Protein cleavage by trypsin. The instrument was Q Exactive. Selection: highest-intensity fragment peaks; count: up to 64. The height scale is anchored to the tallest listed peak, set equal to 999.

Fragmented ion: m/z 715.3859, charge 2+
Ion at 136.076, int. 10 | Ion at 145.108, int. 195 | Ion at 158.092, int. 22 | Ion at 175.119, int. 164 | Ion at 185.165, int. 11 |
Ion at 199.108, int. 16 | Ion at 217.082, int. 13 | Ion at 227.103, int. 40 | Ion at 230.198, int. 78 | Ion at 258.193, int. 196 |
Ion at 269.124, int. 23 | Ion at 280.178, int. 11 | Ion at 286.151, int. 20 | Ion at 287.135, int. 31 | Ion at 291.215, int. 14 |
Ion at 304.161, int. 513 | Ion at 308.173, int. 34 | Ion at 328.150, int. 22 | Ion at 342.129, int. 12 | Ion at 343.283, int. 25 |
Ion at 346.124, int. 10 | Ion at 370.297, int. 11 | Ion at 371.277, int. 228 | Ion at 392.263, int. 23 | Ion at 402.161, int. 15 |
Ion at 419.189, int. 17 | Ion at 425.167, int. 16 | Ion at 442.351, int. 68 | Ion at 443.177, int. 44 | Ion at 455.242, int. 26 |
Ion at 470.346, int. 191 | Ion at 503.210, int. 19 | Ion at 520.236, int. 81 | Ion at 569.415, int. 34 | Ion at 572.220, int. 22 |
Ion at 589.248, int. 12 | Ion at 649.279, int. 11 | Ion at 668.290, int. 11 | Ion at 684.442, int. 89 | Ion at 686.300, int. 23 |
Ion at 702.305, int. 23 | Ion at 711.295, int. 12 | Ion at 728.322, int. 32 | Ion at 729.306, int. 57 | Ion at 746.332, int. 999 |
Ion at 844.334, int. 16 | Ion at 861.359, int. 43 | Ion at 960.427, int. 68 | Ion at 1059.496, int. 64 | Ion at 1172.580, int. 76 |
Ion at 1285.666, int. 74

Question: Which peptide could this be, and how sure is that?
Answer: [+144.1021]-LLVVDPETDER
Confidence: very high, 99%

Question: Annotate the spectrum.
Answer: 145.108 whole tag | 158.092 y1-NH3 | 175.119 y1 | 199.108 internal PE-CO | 217.082 internal TD | 227.103 internal PE | 230.198 a1 | 258.193 b1 | 286.151 y2-H2O | 287.135 y2-NH3 | 304.161 y2 | 328.150 internal PET | 342.129 internal DPE | 343.283 a2 | 346.124 internal ETD | 371.277 b2 | 402.161 y3-NH3 | 419.189 y3 | 442.351 a3 | 443.177 internal DPET | 470.346 b3 | 503.210 y4-NH3 | 520.236 y4 | 569.415 b4 | 572.220 internal PETDE | 649.279 y5 | 684.442 b5 | 728.322 y6-H2O | 729.306 y6-NH3 | 746.332 y6 | 844.334 y7-NH3 | 861.359 y7 | 960.427 y8 | 1059.496 y9 | 1172.580 y10

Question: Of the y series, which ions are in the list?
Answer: y1, y2, y3, y4, y5, y6, y7, y8, y9 and y10.

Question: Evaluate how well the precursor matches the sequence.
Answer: Against the calculated m/z of 715.3864, the error is -0.7 ppm.

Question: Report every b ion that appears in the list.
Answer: b1, b2, b3, b4 and b5.

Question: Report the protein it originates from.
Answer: Na(+)/H(+) exchange regulatory cofactor NHE-RF1 (Nherf1, P70441), residues 88 to 98; the same sequence is also encoded elsewhere (other genes: 1).